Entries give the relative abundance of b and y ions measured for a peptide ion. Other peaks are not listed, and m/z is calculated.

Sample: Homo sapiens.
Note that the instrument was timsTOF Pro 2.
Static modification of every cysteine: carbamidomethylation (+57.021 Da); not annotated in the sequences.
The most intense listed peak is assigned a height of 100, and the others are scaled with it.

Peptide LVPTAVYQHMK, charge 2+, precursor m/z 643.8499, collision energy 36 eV
415.212	39	y3
482.297	56	b5
543.271	73	y4
706.334	33	y5
805.403	100	y6
876.440	42	y7
977.487	32	y8
1074.540	49	y9
1173.609	36	y10

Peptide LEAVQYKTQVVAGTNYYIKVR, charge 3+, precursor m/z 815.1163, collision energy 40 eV
314.171	47	b3
402.282	27	y3
413.239	31	b4
467.256	34	b8(2+)
515.366	4	y4
531.285	39	b9(2+)
541.298	42	b5
580.819	36	b10(2+)
630.353	29	b11(2+)
642.359	44	y11(2+)
665.872	30	b12(2+)
678.430	53	y5
704.361	22	b6
841.493	26	y6
870.494	30	y15(2+)
883.460	39	b16(2+)
933.504	34	b8
952.025	45	y16(2+)
1016.055	100	y17(2+)
1061.563	27	b9
1101.108	35	y19(2+)
1113.605	20	y9
1165.629	39	y20(2+)
1184.642	26	y10
1283.711	41	y11
1330.737	16	b12
1382.779	29	y12
1488.806	41	b14

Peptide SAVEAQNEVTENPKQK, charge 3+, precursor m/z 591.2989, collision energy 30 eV
586.283	60	b6
593.807	100	y10(2+)
614.362	64	y5
657.836	49	y11(2+)
693.355	68	y12(2+)
743.405	64	y6
749.363	79	b14(2+)
757.876	68	y13(2+)
807.410	84	y14(2+)
829.369	45	b8
844.452	52	y7
943.521	37	y8
1072.563	33	y9
1186.606	37	y10

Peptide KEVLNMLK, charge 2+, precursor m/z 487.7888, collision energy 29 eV
258.145	100	b2
260.197	87	y2
470.297	63	b4
505.280	45	y4
584.340	43	b5
618.364	56	y5
715.381	65	b6
717.433	38	y6
828.465	73	b7
846.475	84	y7